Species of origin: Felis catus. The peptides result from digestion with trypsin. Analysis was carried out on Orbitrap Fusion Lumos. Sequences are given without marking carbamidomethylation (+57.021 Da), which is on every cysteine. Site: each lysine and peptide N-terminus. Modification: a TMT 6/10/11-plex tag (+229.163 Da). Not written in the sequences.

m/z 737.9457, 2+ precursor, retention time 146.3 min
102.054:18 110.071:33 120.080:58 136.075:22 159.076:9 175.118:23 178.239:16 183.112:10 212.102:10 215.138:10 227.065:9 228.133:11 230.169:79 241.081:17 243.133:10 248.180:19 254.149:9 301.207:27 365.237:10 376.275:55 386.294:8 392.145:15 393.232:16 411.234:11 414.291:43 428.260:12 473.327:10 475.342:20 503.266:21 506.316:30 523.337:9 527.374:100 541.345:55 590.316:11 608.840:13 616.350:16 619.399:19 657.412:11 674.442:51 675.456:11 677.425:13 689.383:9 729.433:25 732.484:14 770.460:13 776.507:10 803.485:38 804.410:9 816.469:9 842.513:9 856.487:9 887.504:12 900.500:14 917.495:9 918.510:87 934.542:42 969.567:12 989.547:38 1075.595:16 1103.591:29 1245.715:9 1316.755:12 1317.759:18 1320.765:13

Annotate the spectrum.
175.118 (y(1) +R) | 428.260 (y(4) +PGV) | 541.345 (y(5) +L) | 856.487 (y(8) +LSD) | 969.567 (y(9) +L) | 393.232 (b(1) +Y) | 506.316 (b(2) +L) | 619.399 (b(3) +L) | 732.484 (b(4) +L) | 934.542 (b(6) +SD) | 411.234 (y(4)-NH3) | 365.237 (a(1)) | 729.433 (prec-NH3^2) | 254.149 (internal PGV) | 136.075 (imm(Y)) | 230.169 (whole tag)

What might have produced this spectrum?
YLLLSDLPGVR
Match probability: 0.99

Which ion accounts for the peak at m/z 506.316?
Identity of m/z 506.316: b(2) - the first 2 residues (YL), charge 1+.

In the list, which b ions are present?
b1, b2, b3, b4 and b6.